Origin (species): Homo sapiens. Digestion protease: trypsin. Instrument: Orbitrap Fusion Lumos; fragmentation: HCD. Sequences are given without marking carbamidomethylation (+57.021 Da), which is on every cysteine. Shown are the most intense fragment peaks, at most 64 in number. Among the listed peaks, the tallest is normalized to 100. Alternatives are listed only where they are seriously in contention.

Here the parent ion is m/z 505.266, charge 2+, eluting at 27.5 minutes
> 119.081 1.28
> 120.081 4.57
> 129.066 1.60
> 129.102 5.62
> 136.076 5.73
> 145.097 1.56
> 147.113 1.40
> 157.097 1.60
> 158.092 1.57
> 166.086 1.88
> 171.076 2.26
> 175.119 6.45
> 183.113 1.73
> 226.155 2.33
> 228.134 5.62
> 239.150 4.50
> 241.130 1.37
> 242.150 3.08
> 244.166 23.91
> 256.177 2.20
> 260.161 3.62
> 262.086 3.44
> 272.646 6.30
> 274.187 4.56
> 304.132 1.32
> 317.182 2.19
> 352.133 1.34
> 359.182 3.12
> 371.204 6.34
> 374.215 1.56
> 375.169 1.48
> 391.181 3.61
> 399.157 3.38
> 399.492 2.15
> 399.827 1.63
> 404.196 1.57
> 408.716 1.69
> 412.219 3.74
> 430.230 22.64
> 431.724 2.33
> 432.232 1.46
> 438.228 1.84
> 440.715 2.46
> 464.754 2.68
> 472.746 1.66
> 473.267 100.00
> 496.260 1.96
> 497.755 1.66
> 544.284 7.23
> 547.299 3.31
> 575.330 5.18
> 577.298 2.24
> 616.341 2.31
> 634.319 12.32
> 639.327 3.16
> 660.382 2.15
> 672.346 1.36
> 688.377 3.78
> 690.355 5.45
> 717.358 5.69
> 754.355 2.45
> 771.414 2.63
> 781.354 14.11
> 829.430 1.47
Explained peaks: [(175.119, "y1"), (639.327, "y5"), (754.355, "y6"), (256.177, "b2"), (371.204, "b3"), (688.377, "b6"), (158.092, "y1-NH3"), (575.330, "y5-CH4SO"), (690.355, "y6-CH4SO"), (239.150, "b2-NH3"), (771.414, "b7-CH4SO"), (660.382, "a6"), (473.267, "precursor-CH4SO++"), (496.260, "precursor-H2O++"), (120.081, "immonium F")]
Putative peptide: VRN(+0.98)GFLM(+15.99)R
P(correct): 50%
Not ruled out: none of these (50%)
Observed mass: 1008.517 Da